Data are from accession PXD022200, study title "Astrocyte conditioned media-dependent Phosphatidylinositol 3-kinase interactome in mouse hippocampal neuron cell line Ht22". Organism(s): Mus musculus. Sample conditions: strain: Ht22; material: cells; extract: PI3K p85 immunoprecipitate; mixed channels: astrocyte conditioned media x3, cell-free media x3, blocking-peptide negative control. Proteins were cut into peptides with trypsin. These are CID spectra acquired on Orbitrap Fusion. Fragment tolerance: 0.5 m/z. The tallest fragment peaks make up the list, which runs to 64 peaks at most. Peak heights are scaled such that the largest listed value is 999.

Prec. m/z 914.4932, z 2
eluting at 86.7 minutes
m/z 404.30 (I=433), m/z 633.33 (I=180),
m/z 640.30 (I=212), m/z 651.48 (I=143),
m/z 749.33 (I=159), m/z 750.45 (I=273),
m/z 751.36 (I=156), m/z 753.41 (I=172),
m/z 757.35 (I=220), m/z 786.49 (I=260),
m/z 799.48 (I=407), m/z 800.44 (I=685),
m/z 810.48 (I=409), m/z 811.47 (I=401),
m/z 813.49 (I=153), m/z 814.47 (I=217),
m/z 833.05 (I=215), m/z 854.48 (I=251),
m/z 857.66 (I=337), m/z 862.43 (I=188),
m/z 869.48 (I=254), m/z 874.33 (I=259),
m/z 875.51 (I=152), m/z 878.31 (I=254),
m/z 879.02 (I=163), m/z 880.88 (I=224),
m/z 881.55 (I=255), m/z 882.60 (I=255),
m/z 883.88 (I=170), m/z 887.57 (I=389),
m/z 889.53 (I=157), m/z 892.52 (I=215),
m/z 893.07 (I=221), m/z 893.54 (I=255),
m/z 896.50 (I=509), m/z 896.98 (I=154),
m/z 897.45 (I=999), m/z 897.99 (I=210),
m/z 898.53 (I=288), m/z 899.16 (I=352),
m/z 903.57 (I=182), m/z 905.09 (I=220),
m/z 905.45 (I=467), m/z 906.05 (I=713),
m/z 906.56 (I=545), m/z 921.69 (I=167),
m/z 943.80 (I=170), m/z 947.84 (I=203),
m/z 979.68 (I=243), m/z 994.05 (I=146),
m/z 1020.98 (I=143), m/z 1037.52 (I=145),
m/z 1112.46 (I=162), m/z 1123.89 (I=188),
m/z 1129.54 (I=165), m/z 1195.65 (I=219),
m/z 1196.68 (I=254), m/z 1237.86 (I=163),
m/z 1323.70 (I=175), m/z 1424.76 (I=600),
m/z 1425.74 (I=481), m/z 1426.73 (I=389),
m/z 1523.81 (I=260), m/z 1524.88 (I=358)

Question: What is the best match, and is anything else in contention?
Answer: (itraq8)-VTQGTTSVVQSFNR (0.99)

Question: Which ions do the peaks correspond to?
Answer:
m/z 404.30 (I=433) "b1", m/z 633.33 (I=180) "b3",
m/z 640.30 (I=212) "?", m/z 651.48 (I=143) "y5",
m/z 749.33 (I=159) "?", m/z 750.45 (I=273) "y6",
m/z 751.36 (I=156) "y6 isotope", m/z 753.41 (I=172) "?",
m/z 757.35 (I=220) "?", m/z 786.49 (I=260) "?",
m/z 799.48 (I=407) "?", m/z 800.44 (I=685) "?",
m/z 810.48 (I=409) "?", m/z 811.47 (I=401) "?",
m/z 813.49 (I=153) "?", m/z 814.47 (I=217) "?",
m/z 833.05 (I=215) "?", m/z 854.48 (I=251) "?",
m/z 857.66 (I=337) "?", m/z 862.43 (I=188) "?",
m/z 869.48 (I=254) "?", m/z 874.33 (I=259) "?",
m/z 875.51 (I=152) "?", m/z 878.31 (I=254) "?",
m/z 879.02 (I=163) "?", m/z 880.88 (I=224) "?",
m/z 881.55 (I=255) "?", m/z 882.60 (I=255) "?",
m/z 883.88 (I=170) "?", m/z 887.57 (I=389) "?",
m/z 889.53 (I=157) "?", m/z 892.52 (I=215) "b6",
m/z 893.07 (I=221) "?", m/z 893.54 (I=255) "?",
m/z 896.50 (I=509) "?", m/z 896.98 (I=154) "?",
m/z 897.45 (I=999) "?", m/z 897.99 (I=210) "?",
m/z 898.53 (I=288) "?", m/z 899.16 (I=352) "?",
m/z 903.57 (I=182) "?", m/z 905.09 (I=220) "?",
m/z 905.45 (I=467) "parent-H2O^2+", m/z 906.05 (I=713) "?",
m/z 906.56 (I=545) "?", m/z 921.69 (I=167) "?",
m/z 943.80 (I=170) "?", m/z 947.84 (I=203) "?",
m/z 979.68 (I=243) "b7", m/z 994.05 (I=146) "?",
m/z 1020.98 (I=143) "?", m/z 1037.52 (I=145) "y9",
m/z 1112.46 (I=162) "?", m/z 1123.89 (I=188) "?",
m/z 1129.54 (I=165) "?", m/z 1195.65 (I=219) "y11",
m/z 1196.68 (I=254) "?", m/z 1237.86 (I=163) "?",
m/z 1323.70 (I=175) "y12", m/z 1424.76 (I=600) "y13",
m/z 1425.74 (I=481) "y13 isotope", m/z 1426.73 (I=389) "?",
m/z 1523.81 (I=260) "?", m/z 1524.88 (I=358) "?"